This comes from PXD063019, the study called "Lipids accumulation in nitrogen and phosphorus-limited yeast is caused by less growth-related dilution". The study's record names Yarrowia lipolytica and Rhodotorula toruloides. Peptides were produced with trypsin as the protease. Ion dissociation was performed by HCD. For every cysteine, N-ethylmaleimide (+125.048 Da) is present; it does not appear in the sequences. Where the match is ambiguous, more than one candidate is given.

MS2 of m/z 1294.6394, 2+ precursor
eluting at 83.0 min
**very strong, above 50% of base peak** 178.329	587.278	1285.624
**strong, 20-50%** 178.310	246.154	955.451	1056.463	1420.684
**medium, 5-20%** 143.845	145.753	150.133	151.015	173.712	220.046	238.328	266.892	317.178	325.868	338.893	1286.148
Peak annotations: 587.278 y5 | 1285.624 precursor-H2O^2+ | 955.451 y9 | 246.154 y2 | 1420.684 y14 | 1286.148 precursor-NH3^2+
Leading candidate: EGIEGGWIVNLGHGITPGVDPEDAR 0.60
Precursor neutral mass: 2587.264 Da